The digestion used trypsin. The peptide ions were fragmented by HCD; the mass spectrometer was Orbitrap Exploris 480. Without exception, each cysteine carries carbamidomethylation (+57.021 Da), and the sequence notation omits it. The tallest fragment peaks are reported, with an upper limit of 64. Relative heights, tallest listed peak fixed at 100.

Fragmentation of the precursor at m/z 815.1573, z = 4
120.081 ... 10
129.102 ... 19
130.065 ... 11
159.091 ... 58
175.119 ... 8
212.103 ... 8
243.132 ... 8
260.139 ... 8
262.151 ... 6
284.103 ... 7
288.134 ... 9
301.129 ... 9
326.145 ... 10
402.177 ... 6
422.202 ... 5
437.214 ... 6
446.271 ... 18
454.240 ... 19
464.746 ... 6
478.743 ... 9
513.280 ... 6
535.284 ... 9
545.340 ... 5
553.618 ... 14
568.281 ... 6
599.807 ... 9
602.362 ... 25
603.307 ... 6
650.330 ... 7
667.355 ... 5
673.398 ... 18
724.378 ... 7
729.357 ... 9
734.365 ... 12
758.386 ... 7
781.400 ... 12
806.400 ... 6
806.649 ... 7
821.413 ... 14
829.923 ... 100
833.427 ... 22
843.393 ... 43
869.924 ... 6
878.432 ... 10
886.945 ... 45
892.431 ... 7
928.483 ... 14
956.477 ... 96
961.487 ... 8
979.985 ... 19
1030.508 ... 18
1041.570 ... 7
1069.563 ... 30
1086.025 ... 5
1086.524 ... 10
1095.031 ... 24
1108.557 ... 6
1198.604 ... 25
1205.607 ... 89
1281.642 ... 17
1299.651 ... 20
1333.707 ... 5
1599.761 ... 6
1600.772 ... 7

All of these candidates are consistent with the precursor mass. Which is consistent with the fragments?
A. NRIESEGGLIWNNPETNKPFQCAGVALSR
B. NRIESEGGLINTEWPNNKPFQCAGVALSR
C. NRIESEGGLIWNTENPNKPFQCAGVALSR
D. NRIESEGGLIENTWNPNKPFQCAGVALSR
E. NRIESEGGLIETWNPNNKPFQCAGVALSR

Result: E, NRIESEGGLIETWNPNNKPFQCAGVALSR.

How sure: almost certain
Annotation: 120.081 Imm-F | 159.091 Imm-W | 175.119 y1 | 212.103 int. NP | 243.132 int. IE | 260.139 int. TW-CO | 262.151 y2 | 288.134 int. TW | 301.129 int. WN | 326.145 int. NPN | 402.177 int. TWN | 422.202 b8 2+ | 446.271 y4 | 454.240 int. PNNK | 478.743 b9 2+ | 513.280 b4 | 535.284 b10 2+ | 545.340 y5 | 553.618 y15 3+ | 599.807 b11 2+ | 602.362 y6 | 603.307 y11 2+ | 650.330 b12 2+ | 667.355 y12 2+ | 673.398 y7 | 724.378 y13 2+ | 729.357 b6 | 734.365 b13-H2O 2+ | 781.400 y14 2+ | 821.413 y15-NH3 2+ | 829.923 y15 2+ | 833.427 y8 | 843.393 b8 | 878.432 y16-NH3 2+ | 886.945 y16 2+ | 928.483 a9 | 956.477 b9 | 961.487 y9 | 979.985 y17 2+ | 1030.508 y18 2+ | 1041.570 a10 | 1069.563 b10 | 1086.025 y19-H2O 2+ | 1086.524 y19-NH3 2+ | 1095.031 y19 2+ | 1108.557 y10 | 1198.604 b11 | 1205.607 y11 | 1281.642 b12-H2O | 1299.651 b12 | 1333.707 y12 | 1599.761 b14 | 1600.772 b14 isotope